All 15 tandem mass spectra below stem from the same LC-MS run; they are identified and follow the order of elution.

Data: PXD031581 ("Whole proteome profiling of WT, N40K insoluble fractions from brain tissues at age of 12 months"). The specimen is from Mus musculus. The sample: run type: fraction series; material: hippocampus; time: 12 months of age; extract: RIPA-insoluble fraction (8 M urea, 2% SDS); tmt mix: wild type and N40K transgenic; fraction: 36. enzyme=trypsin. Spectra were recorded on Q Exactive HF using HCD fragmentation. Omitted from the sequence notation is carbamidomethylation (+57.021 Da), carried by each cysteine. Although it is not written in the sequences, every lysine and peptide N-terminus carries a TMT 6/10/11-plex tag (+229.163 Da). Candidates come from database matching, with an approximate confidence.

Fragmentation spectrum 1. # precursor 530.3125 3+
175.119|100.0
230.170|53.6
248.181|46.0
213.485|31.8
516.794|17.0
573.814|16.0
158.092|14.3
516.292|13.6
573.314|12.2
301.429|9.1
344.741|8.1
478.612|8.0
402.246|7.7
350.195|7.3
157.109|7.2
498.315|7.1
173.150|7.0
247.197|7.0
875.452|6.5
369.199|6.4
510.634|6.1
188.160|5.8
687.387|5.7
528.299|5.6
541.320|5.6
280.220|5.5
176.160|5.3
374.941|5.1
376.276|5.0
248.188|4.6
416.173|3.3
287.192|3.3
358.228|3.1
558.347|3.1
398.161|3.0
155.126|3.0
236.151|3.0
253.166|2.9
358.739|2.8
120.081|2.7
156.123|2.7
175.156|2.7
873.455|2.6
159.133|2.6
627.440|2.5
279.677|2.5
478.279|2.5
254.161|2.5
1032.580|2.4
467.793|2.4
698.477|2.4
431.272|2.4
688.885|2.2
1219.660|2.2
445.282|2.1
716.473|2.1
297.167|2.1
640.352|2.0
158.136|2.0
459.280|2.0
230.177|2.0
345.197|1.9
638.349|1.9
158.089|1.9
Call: KEAEDNLRR (very strong)
What each peak is:
- 157.109: y1-H2O
- 158.092: y1-NH3
- 175.119: y1
- 230.170: cleaved tag
- 279.677: y4++
- 358.739: b2++
- 516.292: b5++
- 516.794: b5++ isotope
- 541.320: y4-NH3
- 558.347: y4
- 573.314: b6++
- 573.814: b6++ isotope
- 716.473: b2
- 873.455: y7

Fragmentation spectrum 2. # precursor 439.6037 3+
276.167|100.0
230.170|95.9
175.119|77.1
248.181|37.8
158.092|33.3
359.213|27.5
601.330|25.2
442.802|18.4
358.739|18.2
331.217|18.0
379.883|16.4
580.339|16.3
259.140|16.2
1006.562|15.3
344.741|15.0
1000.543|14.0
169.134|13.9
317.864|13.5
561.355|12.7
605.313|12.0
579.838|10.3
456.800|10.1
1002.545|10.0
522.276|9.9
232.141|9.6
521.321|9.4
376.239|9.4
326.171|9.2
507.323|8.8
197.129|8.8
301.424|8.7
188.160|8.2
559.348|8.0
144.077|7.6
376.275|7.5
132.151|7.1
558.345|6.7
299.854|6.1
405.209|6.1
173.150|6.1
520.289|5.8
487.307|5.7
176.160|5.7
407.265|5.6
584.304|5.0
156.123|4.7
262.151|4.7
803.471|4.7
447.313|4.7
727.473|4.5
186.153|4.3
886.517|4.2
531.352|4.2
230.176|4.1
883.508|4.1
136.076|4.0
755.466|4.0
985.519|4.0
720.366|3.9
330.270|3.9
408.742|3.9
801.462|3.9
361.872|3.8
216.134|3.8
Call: EKPVETR (very strong)
What each peak is:
- 158.092: y1-NH3
- 169.134: int(PV-CO)
- 175.119: y1
- 197.129: int(PV)
- 230.170: cleaved tag
- 259.140: y2-NH3
- 276.167: y2
- 326.171: int(PVE)
- 331.217: a1
- 358.739: b2++
- 359.213: b1
- 405.209: y3
- 407.265: b3++
- 456.800: b4++
- 521.321: b5++
- 584.304: y5-NH3
- 601.330: y5

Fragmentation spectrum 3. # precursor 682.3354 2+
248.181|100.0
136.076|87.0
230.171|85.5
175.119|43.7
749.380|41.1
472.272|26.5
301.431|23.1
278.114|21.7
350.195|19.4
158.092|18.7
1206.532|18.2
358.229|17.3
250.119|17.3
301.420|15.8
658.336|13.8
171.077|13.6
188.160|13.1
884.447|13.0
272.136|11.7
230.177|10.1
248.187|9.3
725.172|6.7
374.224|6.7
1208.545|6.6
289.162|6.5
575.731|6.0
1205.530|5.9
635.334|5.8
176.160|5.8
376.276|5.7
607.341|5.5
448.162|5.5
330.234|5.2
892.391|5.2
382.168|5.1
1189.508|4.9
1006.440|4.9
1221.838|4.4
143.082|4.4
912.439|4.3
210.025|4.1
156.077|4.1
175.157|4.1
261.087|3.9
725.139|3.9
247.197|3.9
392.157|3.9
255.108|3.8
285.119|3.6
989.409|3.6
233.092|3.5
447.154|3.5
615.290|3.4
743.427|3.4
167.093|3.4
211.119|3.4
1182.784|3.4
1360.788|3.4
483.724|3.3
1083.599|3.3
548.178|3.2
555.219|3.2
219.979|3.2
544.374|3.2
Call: QNYNYYNR (very strong)
What each peak is:
- 136.076: Y immonium
- 158.092: y1-NH3
- 175.119: y1
- 230.171: cleaved tag
- 272.136: y2-NH3
- 289.162: y2
- 330.234: a1
- 358.229: b1
- 392.157: int(NYN)
- 472.272: b2
- 555.219: int(NYNY)
- 607.341: a3
- 615.290: y4
- 635.334: b3
- 749.380: b4
- 884.447: a5
- 892.391: y6
- 912.439: b5
- 989.409: y7-NH3
- 1006.440: y7

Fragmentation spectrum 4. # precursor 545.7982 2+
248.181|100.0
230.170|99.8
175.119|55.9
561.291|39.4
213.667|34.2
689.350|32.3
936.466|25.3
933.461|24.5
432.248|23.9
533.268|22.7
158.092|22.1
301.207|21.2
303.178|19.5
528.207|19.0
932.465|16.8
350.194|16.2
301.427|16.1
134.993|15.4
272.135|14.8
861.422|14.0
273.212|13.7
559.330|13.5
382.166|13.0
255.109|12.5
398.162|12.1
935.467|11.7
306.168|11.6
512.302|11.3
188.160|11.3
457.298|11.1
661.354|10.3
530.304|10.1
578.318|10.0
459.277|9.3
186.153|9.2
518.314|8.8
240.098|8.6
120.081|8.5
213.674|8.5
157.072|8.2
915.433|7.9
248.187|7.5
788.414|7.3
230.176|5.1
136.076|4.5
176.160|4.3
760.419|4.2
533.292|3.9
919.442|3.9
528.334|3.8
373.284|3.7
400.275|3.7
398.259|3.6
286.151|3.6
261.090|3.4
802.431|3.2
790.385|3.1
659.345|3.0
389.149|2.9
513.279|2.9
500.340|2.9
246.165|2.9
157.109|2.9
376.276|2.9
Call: AMEQLNR (very strong)
What each peak is:
- 157.109: y1-H2O
- 158.092: y1-NH3
- 175.119: y1
- 230.170: cleaved tag
- 272.135: y2-NH3
- 273.212: a1
- 301.207: b1
- 389.149: int(MEQ)
- 432.248: b2
- 513.279: y4-NH3
- 530.304: y4
- 533.292: a3
- 561.291: b3
- 659.345: y5
- 661.354: a4
- 689.350: b4
- 790.385: y6
- 802.431: b5

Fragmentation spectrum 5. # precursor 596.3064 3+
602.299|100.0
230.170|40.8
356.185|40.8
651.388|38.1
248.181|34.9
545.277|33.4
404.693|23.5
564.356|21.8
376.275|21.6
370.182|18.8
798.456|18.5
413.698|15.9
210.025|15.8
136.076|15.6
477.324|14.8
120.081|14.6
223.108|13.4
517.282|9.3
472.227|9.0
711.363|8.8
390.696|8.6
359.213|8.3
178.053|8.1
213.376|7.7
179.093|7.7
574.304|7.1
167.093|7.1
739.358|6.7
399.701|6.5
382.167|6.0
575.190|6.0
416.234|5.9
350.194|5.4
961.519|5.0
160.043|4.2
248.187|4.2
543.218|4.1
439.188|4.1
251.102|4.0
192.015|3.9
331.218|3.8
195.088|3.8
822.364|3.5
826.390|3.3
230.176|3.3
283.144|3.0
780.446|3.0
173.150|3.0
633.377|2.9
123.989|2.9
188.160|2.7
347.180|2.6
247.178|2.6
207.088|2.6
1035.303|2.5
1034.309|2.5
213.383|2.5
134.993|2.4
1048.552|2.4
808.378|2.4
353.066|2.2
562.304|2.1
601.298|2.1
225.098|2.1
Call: EGEGHSYFSSTK (very strong)
What each peak is:
- 120.081: F immonium
- 136.076: Y immonium
- 167.093: int(GH-CO)
- 195.088: int(GH)
- 207.088: int(HS-H2O)
- 223.108: int(SY-CO)
- 225.098: int(HS)
- 230.170: cleaved tag
- 251.102: int(SY)
- 331.218: a1
- 359.213: b1
- 370.182: b5++
- 376.275: y1
- 404.693: b6-H2O++
- 413.698: b6++
- 416.234: b2
- 477.324: y2
- 517.282: a3
- 545.277: b3
- 564.356: y3
- 574.304: a4
- 602.299: b4
- 633.377: y4-H2O
- 651.388: y4
- 711.363: a5
- 739.358: b5
- 780.446: y5-H2O
- 798.456: y5
- 808.378: b6-H2O
- 826.390: b6
- 961.519: y6
- 1048.552: y7

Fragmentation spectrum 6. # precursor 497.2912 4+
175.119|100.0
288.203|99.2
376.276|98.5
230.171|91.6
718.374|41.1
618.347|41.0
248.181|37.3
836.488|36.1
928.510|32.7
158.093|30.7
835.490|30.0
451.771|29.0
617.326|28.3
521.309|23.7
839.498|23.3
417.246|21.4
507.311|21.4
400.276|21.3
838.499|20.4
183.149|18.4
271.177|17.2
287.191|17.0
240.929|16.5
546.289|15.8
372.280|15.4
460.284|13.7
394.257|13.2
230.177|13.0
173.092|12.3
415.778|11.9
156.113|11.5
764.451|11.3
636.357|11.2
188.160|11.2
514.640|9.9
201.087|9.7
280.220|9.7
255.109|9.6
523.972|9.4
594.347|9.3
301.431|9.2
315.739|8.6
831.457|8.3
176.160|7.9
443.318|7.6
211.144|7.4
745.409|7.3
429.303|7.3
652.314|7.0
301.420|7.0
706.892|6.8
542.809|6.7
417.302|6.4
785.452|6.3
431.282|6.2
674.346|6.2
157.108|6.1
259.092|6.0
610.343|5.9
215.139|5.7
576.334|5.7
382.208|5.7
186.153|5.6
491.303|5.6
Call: KAEDRPLTAEELR (very strong)
What each peak is:
- 157.108: y1-H2O
- 158.093: y1-NH3
- 175.119: y1
- 230.171: cleaved tag
- 271.177: y2-NH3
- 288.203: y2
- 394.257: b3++
- 417.246: y3
- 451.771: b4++
- 521.309: b5-NH3++
- 523.972: b10+++
- 542.809: y9++
- 546.289: y4
- 617.326: y5
- 718.374: y6
- 785.452: b10++
- 831.457: y7
- 928.510: y8

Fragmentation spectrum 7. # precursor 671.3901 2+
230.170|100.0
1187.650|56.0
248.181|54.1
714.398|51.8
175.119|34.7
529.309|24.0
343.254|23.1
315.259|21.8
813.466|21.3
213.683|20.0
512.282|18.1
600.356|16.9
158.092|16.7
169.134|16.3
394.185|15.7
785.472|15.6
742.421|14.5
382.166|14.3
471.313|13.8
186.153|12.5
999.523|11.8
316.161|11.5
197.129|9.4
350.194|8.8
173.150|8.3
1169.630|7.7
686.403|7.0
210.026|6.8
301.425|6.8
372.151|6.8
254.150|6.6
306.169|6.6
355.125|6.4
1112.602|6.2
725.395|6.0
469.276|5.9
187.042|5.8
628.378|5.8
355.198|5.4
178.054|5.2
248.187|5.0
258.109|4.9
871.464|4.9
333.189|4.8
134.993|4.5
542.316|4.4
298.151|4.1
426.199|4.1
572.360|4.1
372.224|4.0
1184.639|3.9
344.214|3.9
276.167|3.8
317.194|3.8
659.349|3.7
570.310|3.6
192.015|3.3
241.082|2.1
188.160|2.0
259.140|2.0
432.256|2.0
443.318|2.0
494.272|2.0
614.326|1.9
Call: IQENVPVGTR (very strong)
What each peak is:
- 158.092: y1-NH3
- 175.119: y1
- 230.170: cleaved tag
- 254.150: int(PVG)
- 259.140: y2-NH3
- 276.167: y2
- 315.259: a1
- 316.161: y3-NH3
- 333.189: y3
- 343.254: b1
- 355.198: int(PVGT)
- 372.151: int(QEN)
- 432.256: y4
- 443.318: a2
- 471.313: b2
- 512.282: y5-NH3
- 529.309: y5
- 572.360: a3
- 600.356: b3
- 628.378: y6
- 686.403: a4
- 714.398: b4
- 725.395: y7-NH3
- 742.421: y7
- 785.472: a5
- 813.466: b5
- 871.464: y8
- 999.523: y9

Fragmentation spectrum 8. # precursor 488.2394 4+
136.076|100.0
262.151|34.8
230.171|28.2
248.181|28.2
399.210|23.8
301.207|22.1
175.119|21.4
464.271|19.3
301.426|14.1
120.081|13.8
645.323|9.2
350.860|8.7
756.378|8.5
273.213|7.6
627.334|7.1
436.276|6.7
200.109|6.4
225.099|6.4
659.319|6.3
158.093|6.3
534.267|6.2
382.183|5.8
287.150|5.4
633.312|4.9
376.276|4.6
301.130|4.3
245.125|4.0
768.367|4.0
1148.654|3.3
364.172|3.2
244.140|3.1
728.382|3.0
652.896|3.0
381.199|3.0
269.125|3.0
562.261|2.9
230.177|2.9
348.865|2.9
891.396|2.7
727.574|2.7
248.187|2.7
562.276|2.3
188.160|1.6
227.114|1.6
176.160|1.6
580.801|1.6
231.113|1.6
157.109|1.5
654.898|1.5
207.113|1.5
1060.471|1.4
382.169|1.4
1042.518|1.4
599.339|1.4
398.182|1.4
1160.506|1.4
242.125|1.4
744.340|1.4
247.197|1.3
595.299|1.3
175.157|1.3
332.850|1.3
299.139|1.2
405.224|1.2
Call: AYYEFREEAYHSR (very strong)
What each peak is:
- 120.081: F immonium
- 136.076: Y immonium
- 157.109: y1-H2O
- 158.093: y1-NH3
- 175.119: y1
- 200.109: y3++
- 225.099: int(HS)
- 230.171: cleaved tag
- 244.140: y2-H2O
- 245.125: y2-NH3
- 262.151: y2
- 273.213: a1
- 301.130: int(YH)
- 301.207: b1
- 381.199: y3-H2O
- 382.183: y3-NH3
- 399.210: y3
- 436.276: a2
- 464.271: b2
- 562.261: int(EFRE)
- 562.276: y4
- 599.339: a3
- 627.334: b3
- 633.312: y5
- 659.319: b8++
- 728.382: a4
- 744.340: y6-H2O
- 756.378: b4
- 891.396: y7
- 1042.518: b6-NH3

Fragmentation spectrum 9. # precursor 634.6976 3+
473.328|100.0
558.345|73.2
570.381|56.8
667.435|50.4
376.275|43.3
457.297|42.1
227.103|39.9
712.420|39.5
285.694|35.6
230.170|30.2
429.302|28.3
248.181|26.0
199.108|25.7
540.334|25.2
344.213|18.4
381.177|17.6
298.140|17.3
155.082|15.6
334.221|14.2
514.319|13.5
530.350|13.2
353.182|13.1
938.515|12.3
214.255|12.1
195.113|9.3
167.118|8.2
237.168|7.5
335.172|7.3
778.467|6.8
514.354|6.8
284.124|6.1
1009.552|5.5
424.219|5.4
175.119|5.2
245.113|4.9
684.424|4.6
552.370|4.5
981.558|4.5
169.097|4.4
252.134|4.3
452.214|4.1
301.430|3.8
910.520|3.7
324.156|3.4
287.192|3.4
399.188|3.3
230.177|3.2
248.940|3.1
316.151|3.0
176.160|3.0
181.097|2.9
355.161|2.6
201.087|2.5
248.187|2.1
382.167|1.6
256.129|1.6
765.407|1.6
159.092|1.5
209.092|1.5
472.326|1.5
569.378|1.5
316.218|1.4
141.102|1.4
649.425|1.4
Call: GGITPGPEAPEPPPK (very strong)
What each peak is:
- 141.102: int(AP-CO)
- 155.082: int(PG)
- 167.118: int(PP-CO)
- 169.097: int(AP)
- 181.097: int(TP-H2O)
- 195.113: int(PP)
- 199.108: int(TP)
- 201.087: int(EA)
- 209.092: int(PE-H2O)
- 227.103: int(PE)
- 230.170: cleaved tag
- 237.168: y2++
- 252.134: int(PGP)
- 256.129: int(TPG)
- 284.124: int(GPE)
- 285.694: y3++
- 287.192: b1
- 298.140: int(PEA)
- 316.218: a2
- 324.156: int(PEP)
- 334.221: y4++
- 344.213: b2
- 353.182: int(TPGP)
- 355.161: int(GPEA)
- 376.275: y1
- 381.177: int(PGPE)
- 429.302: a3
- 452.214: int(PGPEA)
- 457.297: b3
- 473.328: y2
- 530.350: a4
- 540.334: b4-H2O
- 552.370: y3-H2O
- 558.345: b4
- 570.381: y3
- 649.425: y4-H2O
- 667.435: y4
- 684.424: a6
- 712.420: b6
- 778.467: y5-H2O
- 910.520: a8
- 938.515: b8
- 981.558: a9
- 1009.552: b9

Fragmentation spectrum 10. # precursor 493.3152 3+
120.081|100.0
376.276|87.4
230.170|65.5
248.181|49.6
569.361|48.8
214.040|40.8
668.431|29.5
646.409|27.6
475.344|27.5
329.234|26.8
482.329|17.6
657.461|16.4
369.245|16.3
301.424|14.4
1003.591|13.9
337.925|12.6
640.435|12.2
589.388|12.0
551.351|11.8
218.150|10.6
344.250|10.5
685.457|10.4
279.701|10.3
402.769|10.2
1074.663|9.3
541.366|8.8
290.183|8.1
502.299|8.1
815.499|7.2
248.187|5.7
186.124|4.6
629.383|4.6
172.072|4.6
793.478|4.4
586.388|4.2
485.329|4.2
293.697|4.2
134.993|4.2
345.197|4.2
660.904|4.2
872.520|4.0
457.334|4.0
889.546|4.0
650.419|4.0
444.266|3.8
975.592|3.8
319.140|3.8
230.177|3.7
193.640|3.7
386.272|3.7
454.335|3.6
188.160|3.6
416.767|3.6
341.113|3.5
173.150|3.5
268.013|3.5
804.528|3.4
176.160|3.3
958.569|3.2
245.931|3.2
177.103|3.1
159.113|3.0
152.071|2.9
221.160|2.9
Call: RLSVFGNVK (very strong)
What each peak is:
- 120.081: F immonium
- 172.072: int(GN)
- 193.640: b1++
- 230.170: cleaved tag
- 293.697: b3++
- 319.140: int(FGN)
- 376.276: y1
- 386.272: b1
- 416.767: b5++
- 457.334: y2-H2O
- 475.344: y2
- 482.329: b2-NH3
- 502.299: b7++
- 569.361: b3-NH3
- 586.388: b3
- 589.388: y3
- 629.383: y4-NH3
- 646.409: y4
- 657.461: a4
- 668.431: b4-NH3
- 685.457: b4
- 793.478: y5
- 815.499: b5-NH3
- 872.520: b6-NH3
- 889.546: b6
- 975.592: a7
- 1003.591: b7

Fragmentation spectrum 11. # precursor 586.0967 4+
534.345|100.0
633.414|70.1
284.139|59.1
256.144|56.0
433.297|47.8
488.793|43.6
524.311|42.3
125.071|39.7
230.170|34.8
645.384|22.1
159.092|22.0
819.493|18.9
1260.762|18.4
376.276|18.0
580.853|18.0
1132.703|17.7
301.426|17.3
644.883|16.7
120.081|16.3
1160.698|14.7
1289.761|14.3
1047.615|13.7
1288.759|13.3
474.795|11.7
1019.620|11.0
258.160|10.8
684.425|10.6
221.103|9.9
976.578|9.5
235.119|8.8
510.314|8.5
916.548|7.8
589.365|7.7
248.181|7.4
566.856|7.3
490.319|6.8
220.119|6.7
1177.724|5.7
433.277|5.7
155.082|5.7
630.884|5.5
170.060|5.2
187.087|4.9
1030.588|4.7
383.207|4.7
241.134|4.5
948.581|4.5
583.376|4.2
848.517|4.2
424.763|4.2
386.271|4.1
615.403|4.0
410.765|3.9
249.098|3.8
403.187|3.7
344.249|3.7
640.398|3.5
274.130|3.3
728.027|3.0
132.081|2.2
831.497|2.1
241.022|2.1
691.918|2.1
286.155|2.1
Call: RLTTFQALQHPWVTGK (very strong)
What each peak is:
- 120.081: F immonium
- 159.092: W immonium
- 230.170: cleaved tag
- 235.119: int(HP)
- 256.144: int(PW-CO)
- 258.160: int(WV-CO)
- 284.139: int(PW)
- 286.155: int(WV)
- 376.276: y1
- 383.207: int(PWV)
- 386.271: b1
- 424.763: b5++
- 433.297: y2
- 488.793: b6++
- 524.311: b7++
- 534.345: y3
- 580.853: b8++
- 583.376: b3-NH3
- 615.403: y4-H2O
- 633.414: y4
- 644.883: b9++
- 645.384: b9++ isotope
- 684.425: b4-NH3
- 819.493: y5
- 831.497: b5-NH3
- 848.517: b5
- 916.548: y6
- 948.581: a6
- 976.578: b6
- 1019.620: a7
- 1030.588: b7-NH3
- 1047.615: b7
- 1132.703: a8
- 1160.698: b8
- 1260.762: a9
- 1288.759: b9
- 1289.761: b9 isotope

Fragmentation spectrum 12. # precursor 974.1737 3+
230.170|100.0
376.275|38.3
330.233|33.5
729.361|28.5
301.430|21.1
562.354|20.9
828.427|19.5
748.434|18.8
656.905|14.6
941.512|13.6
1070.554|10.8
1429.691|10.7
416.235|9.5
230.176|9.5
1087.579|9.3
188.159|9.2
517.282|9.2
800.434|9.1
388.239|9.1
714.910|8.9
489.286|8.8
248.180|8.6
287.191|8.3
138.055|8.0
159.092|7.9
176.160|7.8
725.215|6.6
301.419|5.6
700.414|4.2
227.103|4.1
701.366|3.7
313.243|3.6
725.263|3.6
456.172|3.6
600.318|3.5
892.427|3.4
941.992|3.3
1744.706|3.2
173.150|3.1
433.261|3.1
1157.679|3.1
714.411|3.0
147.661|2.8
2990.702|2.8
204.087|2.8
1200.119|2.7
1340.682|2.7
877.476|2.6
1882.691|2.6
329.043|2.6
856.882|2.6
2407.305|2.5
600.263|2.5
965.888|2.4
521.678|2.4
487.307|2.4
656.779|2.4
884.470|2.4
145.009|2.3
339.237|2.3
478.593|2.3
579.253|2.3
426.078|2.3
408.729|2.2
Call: GETM(ox)EVIEKPENDPEWWK (very strong)
What each peak is:
- 159.092: W immonium
- 230.170: cleaved tag
- 287.191: b1
- 376.275: y1
- 388.239: a2
- 416.235: b2
- 456.172: int(PEND)
- 489.286: a3
- 517.282: b3
- 562.354: y2
- 600.318: b4-CH4SO
- 729.361: b5-CH4SO
- 748.434: y3
- 828.427: b6-CH4SO
- 877.476: y4
- 892.427: b6
- 941.512: b7-CH4SO
- 1070.554: b8-CH4SO
- 1429.691: y9

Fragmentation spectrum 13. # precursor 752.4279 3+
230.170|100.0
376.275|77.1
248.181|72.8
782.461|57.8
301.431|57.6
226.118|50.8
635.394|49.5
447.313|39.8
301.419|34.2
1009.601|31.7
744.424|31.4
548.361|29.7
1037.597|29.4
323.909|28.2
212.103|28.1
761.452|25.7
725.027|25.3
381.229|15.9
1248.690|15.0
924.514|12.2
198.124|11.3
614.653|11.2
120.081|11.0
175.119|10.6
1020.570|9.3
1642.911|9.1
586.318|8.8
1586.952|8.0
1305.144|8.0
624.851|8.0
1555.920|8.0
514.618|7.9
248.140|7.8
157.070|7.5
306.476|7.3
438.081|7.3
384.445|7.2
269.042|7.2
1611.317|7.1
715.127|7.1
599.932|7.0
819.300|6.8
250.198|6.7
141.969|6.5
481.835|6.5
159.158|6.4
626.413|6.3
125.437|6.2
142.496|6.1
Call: FRLDYLPNPQFSTAK (very strong)
What each peak is:
- 120.081: F immonium
- 230.170: cleaved tag
- 376.275: y1
- 381.229: b4++
- 447.313: y2
- 548.361: y3
- 624.851: b8++
- 635.394: y4
- 744.424: b4-NH3
- 761.452: b4
- 782.461: y5
- 924.514: b5
- 1009.601: a6
- 1020.570: b6-NH3
- 1037.597: b6
- 1248.690: b8

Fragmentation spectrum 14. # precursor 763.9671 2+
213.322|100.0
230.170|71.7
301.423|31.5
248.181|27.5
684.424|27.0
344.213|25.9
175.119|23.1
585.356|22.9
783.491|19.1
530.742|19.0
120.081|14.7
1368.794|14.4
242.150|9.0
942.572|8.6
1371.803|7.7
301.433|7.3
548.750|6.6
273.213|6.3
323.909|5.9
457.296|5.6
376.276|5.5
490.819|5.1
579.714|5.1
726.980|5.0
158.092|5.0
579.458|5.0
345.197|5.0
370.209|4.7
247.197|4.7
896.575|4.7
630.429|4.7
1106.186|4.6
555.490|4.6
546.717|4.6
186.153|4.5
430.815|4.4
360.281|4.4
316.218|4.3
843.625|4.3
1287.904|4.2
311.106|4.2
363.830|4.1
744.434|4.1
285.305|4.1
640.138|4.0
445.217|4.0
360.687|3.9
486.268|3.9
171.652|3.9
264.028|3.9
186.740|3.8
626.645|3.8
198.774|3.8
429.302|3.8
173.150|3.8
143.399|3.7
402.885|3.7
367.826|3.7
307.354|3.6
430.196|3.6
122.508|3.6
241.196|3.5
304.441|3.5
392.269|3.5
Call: NLQVVLQQLSR (very strong)
What each peak is:
- 158.092: y1-NH3
- 175.119: y1
- 230.170: cleaved tag
- 316.218: a1
- 344.213: b1
- 370.209: int(LQQ)
- 429.302: a2
- 457.296: b2
- 486.268: y4-NH3
- 585.356: b3
- 684.424: b4
- 744.434: y6
- 783.491: b5
- 896.575: b6
- 942.572: y8

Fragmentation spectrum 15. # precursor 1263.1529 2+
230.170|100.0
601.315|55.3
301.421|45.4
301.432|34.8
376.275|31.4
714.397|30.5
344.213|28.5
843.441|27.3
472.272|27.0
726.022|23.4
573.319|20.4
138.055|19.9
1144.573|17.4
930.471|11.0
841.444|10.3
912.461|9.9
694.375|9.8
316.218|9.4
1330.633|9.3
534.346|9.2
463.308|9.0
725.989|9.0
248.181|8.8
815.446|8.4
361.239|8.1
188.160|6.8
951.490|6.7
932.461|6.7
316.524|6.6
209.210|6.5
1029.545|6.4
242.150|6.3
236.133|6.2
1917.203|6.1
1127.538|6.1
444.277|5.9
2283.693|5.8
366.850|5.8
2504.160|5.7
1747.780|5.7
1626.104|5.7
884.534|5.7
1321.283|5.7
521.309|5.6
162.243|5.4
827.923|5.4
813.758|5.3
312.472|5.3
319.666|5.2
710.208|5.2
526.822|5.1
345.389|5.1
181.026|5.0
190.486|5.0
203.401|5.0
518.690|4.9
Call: NQELESVDEGLLQFCASK (very strong)
What each peak is:
- 230.170: cleaved tag
- 242.150: int(LQ)
- 316.218: a1
- 344.213: b1
- 376.275: y1
- 444.277: a2
- 463.308: y2
- 472.272: b2
- 534.346: y3
- 573.319: a3
- 601.315: b3
- 694.375: y4
- 714.397: b4
- 815.446: a5
- 841.444: y5
- 843.441: b5
- 912.461: b6-H2O
- 930.471: b6
- 951.490: y6-H2O
- 1029.545: b7
- 1127.538: b8-NH3
- 1144.573: b8
- 1330.633: b10